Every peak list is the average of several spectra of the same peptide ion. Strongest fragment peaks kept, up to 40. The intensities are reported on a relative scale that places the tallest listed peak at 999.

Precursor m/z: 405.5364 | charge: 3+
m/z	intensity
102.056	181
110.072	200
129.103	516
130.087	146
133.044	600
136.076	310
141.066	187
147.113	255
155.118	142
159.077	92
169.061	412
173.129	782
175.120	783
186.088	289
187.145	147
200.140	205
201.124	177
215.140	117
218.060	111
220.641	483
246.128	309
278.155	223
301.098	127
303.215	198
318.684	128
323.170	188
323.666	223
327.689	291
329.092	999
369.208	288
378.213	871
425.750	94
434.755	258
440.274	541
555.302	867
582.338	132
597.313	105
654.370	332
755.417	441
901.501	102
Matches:
1. EGC[+57.0215]ITVDHKR	confident
Bond coverage: 7 of 9 | Protein: Uncharacterized ferredoxin-like protein YdhY (ydhY, P0AAL6) | Residues: 146-155
Identified fragments:
102.056	181	a1
110.072	200	imm. H
129.103	516	?
130.087	146	?
133.044	600	imm. C(cam)
136.076	310	?
141.066	187	?
147.113	255	?
155.118	142	?
159.077	92	a2
169.061	412	b2-H2O
173.129	782	TV-CO internal
175.120	783	y1
186.088	289	?
187.145	147	IT-CO internal
200.140	205	?
201.124	177	TV internal
215.140	117	IT internal
218.060	111	GC[+57.0215] internal
220.641	483	y3++
246.128	309	?
278.155	223	y4++
301.098	127	?
303.215	198	y2
318.684	128	y5-H2O++
323.170	188	?
323.666	223	?
327.689	291	y5++
329.092	999	b3-H2O
369.208	288	y6-H2O++
378.213	871	y6++
425.750	94	y7-H2O++
434.755	258	y7++
440.274	541	y3
555.302	867	y4
582.338	132	?
597.313	105	?
654.370	332	y5
755.417	441	y6
901.501	102	?

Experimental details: The sample material stems from Escherichia coli. The peptide ions were fragmented by HCD.